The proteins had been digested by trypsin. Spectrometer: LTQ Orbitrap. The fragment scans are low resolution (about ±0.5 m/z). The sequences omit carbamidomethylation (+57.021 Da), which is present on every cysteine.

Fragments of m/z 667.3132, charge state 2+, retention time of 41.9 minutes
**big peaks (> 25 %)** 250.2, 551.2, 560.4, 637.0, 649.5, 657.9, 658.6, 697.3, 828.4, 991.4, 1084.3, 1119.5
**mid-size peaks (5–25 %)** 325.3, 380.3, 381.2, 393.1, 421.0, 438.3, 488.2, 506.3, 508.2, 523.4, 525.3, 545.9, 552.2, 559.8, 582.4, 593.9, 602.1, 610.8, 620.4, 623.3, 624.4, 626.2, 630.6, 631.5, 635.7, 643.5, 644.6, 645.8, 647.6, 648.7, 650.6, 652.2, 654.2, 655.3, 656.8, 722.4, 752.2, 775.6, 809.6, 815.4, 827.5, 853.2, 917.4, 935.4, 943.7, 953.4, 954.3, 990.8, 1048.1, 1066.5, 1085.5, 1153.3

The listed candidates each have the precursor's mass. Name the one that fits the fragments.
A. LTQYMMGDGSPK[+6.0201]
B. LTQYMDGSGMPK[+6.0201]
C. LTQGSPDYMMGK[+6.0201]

Option: B; peptide: LTQYMDGSGMPK[+6.0201].

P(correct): 0.99
Interpreted peaks:
* 250.2 = y2
* 325.3 = b3-H2O
* 381.2 = y3
* 438.3 = y4
* 488.2 = b4-H2O
* 506.3 = b4
* 508.2 = y5-NH3
* 525.3 = y5
* 560.4 = y10 2+
* 582.4 = y6
* 610.8 = y11 2+
* 620.4 = b5-NH3
* 658.6 = parent-H2O 2+
* 697.3 = y7
* 752.2 = b6
* 828.4 = y8
* 935.4 = b9-H2O
* 953.4 = b9
* 991.4 = y9
* 1066.5 = b10-H2O
* 1084.3 = b10
* 1085.5 = b10 isotope
* 1119.5 = y10